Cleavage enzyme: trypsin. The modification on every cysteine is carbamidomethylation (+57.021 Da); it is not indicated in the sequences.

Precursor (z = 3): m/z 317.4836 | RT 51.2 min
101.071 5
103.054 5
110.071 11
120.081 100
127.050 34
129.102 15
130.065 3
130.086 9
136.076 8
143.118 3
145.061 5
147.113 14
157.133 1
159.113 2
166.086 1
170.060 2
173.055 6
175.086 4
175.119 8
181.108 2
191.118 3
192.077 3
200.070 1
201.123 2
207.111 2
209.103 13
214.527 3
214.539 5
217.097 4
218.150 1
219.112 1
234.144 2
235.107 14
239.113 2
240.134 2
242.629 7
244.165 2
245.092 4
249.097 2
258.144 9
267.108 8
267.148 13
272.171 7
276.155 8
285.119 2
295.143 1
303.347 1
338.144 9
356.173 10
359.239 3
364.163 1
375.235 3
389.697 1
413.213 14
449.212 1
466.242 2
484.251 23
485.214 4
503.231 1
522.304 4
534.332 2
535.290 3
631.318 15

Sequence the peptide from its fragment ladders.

Converting the precursor at m/z 317.4836 (3+) to neutral mass gives 949.429 Da.

y series (read from the C-terminus; start 19.018, water plus a proton):
y1 147.113: +128.095 = K
y2 276.155: +129.042 = E
y3 413.213: +137.058 = H
y4 484.251: +71.038 = A
y5 631.318: +147.067 = F
Gap between the last y ion and the whole peptide (MH+): 319.12 = an unresolved gap

What the steps support is <319.12>FAHEK; they leave the rest open.

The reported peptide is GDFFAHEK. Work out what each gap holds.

319.12 = GDF (calculated 319.117)
Its calculated mass is 949.429 Da, and the precursor gives 949.429.

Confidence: 99%
Interpreted peaks: 110.071 -> Imm-H, 120.081 -> Imm-F, 129.102 -> y1-H2O, 130.086 -> y1-NH3, 145.061 -> a2, 147.113 -> y1, 173.055 -> b2, 181.108 -> AH-CO internal, 191.118 -> FA-CO internal, 207.111 -> y3++, 209.103 -> AH internal, 219.112 -> FA internal, 239.113 -> HE-CO internal, 242.629 -> y4++, 249.097 -> HE-H2O internal, 258.144 -> y2-H2O, 267.108 -> HE internal, 267.148 -> FF-CO internal, 276.155 -> y2, 295.143 -> FF internal, 338.144 -> b6++, 356.173 -> FAH internal, 389.697 -> y6++, 413.213 -> y3, 466.242 -> y4-H2O, 484.251 -> y4, 485.214 -> FAHE internal, 631.318 -> y5